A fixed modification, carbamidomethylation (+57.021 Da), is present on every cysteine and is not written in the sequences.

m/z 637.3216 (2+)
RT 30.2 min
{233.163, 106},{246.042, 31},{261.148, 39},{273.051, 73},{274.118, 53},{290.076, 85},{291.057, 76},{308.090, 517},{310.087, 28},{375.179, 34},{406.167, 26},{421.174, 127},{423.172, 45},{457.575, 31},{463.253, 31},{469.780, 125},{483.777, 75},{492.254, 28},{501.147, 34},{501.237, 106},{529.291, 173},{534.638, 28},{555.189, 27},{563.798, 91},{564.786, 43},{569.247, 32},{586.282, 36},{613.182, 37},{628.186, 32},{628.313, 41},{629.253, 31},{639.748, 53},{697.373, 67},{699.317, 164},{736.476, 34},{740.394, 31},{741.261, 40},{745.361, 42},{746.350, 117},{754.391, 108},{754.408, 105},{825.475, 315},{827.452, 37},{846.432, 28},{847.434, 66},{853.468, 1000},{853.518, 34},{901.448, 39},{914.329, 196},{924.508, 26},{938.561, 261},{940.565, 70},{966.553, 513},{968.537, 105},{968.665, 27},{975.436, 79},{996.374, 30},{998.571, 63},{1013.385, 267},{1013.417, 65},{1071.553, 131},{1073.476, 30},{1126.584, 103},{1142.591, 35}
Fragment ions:
mz,ion
290.076,y2-H2O
308.090,y2
421.174,y3
483.777,b10^2
529.291,b5
563.798,b11^2
628.313,p-H2O^2
697.373,b7
745.361,y7
754.408,b8
825.475,a9
853.468,b9
901.448,y8
938.561,a10
966.553,b10
1071.553,y10
1126.584,b11
1142.591,y11
Ranked matches:
  MAGLRPAGVICE (prob. 0.99)
Mods: only the fixed ones
Formula: C53H92N16O16S2
Calculated monoisotopic mass: 1272.6319 Da
Backbone bonds with an ion: 9 of 11
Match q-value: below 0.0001

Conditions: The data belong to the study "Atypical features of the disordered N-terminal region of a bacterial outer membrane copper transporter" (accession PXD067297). Sample origin: Caulobacter vibrioides NA1000. The protease used was trypsin. MS/MS acquired on timsTOF Pro.